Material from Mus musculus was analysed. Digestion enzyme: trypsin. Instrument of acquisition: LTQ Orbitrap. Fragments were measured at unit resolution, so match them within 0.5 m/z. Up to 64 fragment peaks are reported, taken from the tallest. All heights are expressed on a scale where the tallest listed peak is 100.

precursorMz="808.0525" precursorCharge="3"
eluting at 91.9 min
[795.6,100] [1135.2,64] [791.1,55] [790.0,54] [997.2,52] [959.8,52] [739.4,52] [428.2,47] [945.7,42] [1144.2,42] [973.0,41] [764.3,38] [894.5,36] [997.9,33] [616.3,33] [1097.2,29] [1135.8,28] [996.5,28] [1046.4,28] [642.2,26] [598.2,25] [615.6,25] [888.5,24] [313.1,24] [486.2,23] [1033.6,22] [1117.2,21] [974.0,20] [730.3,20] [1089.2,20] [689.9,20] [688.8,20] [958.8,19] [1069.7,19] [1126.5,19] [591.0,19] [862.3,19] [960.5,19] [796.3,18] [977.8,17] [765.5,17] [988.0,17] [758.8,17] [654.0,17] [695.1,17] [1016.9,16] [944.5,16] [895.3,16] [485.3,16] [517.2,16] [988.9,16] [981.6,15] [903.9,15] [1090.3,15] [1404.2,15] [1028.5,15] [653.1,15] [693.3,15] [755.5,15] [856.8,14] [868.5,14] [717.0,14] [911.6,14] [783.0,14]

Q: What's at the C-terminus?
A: Lysine, i.e. K.

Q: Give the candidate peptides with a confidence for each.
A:
1) VSC[Carbamidomethyl]LGVTDDGMAVATGSWDSFLK[Label:13C(6)] (confidence 0.99)

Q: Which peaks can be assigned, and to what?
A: {"y7": 888.5, "y8 +G": 945.7, "y9 +T": 1046.4, "y15²⁺": 795.6, "y17²⁺ +TD": 903.9, "b5": 517.2, "b6 +V": 616.3, "b14²⁺": 688.8, "b15²⁺ +T": 739.4, "b22²⁺": 1135.8, "y9-H2O": 1028.5, "b20-H2O²⁺": 996.5, "b22-H2O²⁺": 1126.5}

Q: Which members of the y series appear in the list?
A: y7, y8, y9, y15 and y17.